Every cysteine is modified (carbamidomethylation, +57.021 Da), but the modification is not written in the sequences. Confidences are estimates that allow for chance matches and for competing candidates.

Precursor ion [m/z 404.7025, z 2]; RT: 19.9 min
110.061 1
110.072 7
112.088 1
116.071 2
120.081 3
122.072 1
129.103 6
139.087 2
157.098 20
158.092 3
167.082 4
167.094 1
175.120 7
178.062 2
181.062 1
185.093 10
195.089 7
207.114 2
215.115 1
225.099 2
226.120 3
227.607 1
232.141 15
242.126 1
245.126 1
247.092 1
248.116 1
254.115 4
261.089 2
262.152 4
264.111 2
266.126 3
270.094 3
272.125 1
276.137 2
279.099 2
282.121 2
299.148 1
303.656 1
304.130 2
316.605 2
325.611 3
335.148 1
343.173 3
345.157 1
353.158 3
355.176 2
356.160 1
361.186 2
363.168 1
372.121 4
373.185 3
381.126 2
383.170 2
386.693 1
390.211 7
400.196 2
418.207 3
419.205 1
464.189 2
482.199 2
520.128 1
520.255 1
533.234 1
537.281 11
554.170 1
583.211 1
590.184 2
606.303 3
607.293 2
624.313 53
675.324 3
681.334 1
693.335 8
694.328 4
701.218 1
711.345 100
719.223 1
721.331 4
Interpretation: PSSFQSR [99%]
Chemical formula: C34H53N11O12 | Calculated mass: 807.3875 Da | Share of listed intensity explained: 65% | Bonds covered: 6 of 6 | Source protein: Opioid growth factor receptor (OGFR, Q9NZT2) | Taxon: Homo sapiens | Observed mass: 807.390 Da
Fragment matches: 175.120 is y1 | 262.152 is y2 | 390.211 is y3 | 537.281 is y4 | 624.313 is y5 | 711.345 is y6 | 185.093 is b2 | 272.125 is b3 | 158.092 is y1-NH3 | 245.126 is y2-NH3 | 373.185 is y3-NH3 | 520.255 is y4-NH3 | 606.303 is y5-H2O | 303.656 is y5-H2O^2 | 693.335 is y6-H2O | 167.082 is b2-H2O | 254.115 is b3-H2O | 157.098 is a2 | 276.137 is internal FQ | 345.157 is internal SFQ-H2O | 363.168 is internal SFQ | 112.088 is immonium R-NH3 | 120.081 is immonium F

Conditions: The specimen is from Homo sapiens. Digestion: trypsin. Fragmentation mode: HCD.